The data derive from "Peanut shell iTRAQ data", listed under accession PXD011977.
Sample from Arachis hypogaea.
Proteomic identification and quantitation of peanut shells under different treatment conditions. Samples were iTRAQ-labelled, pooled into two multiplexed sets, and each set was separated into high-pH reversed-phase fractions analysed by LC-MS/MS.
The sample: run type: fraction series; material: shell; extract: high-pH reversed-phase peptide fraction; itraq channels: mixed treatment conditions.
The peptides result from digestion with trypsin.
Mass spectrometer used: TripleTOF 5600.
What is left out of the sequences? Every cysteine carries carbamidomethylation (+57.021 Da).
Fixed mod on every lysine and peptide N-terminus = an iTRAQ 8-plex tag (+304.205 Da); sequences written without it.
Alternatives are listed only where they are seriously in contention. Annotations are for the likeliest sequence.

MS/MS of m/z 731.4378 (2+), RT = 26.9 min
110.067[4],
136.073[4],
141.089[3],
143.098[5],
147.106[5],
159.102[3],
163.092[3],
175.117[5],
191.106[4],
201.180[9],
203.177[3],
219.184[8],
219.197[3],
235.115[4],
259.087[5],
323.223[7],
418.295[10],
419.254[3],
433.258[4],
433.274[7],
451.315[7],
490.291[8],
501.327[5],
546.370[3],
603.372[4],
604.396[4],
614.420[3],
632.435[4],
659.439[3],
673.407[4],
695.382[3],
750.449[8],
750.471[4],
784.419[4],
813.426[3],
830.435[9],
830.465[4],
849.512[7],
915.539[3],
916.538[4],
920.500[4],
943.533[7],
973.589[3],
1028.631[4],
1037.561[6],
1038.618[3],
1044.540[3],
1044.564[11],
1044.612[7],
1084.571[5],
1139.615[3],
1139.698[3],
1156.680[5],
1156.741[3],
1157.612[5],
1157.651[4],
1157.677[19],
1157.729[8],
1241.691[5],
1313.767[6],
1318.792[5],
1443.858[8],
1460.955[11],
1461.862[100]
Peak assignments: y1 at 175.117, b1 at 418.295, b2-H2O at 501.327, b3-H2O at 614.420, b3 at 632.435, y7-NH3 at 813.426, y7 at 830.435, y8 at 943.533, y9 at 1044.564, precursor at 1461.862
Assignment: LTLPQLTSER
Reliability: 90%
Other contenders: n/a
Calculated monoisotopic mass: 1460.8505 Da | Mass error: +7.2 ppm | Explained intensity: 36% | Bonds covered: 4 of 9 | Neutral mass: 1460.861 Da